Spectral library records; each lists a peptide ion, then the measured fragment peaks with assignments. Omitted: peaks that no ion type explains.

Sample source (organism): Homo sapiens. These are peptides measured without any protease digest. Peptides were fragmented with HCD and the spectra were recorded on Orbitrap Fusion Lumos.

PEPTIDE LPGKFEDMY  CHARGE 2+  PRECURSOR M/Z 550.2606
120.081;0.285 = Imm-F
136.076;0.468 = Imm-Y
182.081;0.740 = y1
283.176;0.132 = internal PGK
313.122;0.134 = y2
493.718;1.000 = y8^2+
674.314;0.244 = internal PGKFED
787.401;0.253 = b7
889.375;0.376 = y7
918.439;0.340 = b8
986.428;0.731 = y8
Assignment confidence: high

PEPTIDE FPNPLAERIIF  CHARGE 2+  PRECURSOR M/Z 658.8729
120.081;0.282 = Imm-F
166.086;0.105 = y1
211.144;0.070 = internal PL
212.103;0.320 = internal PN
217.133;0.151 = a2
245.128;0.218 = b2
359.172;0.150 = b3
479.791;0.152 = y8^2+
519.785;0.079 = b9^2+
585.338;0.082 = y10^2+
677.399;0.078 = y5
748.436;0.180 = y6
958.571;1.000 = y8
1072.613;0.287 = y9
1169.663;0.088 = y10
Assignment confidence: high